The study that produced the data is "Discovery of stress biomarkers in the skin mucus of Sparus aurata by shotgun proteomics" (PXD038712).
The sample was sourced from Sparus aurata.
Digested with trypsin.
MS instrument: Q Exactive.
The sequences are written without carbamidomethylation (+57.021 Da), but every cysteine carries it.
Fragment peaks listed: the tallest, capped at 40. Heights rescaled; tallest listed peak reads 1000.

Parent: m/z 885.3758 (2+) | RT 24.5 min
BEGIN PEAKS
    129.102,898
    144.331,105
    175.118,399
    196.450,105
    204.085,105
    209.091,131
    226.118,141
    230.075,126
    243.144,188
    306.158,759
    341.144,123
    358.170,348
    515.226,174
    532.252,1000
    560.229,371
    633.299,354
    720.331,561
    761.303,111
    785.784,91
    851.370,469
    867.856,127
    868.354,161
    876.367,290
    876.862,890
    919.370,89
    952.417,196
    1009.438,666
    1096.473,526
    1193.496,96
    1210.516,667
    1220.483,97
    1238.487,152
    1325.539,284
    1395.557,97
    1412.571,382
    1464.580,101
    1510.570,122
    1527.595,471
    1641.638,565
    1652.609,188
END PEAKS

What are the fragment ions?
y1 at 175.118 | y2 at 306.158 | y4 at 532.252 | y5 at 633.299 | y6 at 720.331 | y7 at 851.370 | y8 at 952.417 | y9 at 1009.438 | y10 at 1096.473 | y11 at 1210.516 | y12 at 1325.539 | y13 at 1412.571 | y14 at 1527.595 | y15 at 1641.638 | b2 at 243.144 | b3 at 358.170 | b5 at 560.229 | b7 at 761.303 | b9 at 919.370 | b12 at 1238.487 | b14 at 1464.580 | y4-NH3 at 515.226 | y11-NH3 at 1193.496 | y14-NH3 at 1510.570 | b2-NH3 at 226.118 | b3-NH3 at 341.144 | b12-H2O at 1220.483 | prec-H2O^2 at 876.367 | prec-NH3^2 at 876.862 | int ND at 230.075

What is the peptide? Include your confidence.
KNDSDNSGTMSTPEMR
Chance of being right: 0.99

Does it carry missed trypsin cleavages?
The sequence shows 1: after K1.

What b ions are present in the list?
b2, b3, b5, b7, b9, b12 and b14.

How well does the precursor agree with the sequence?
The calculated value is m/z 885.3751, and the resulting error is +0.8 ppm.

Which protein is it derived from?
calpain-2 (LOC115583005, A0A671UTC0), residues 611 to 626 (other genes whose proteins hold it: 2).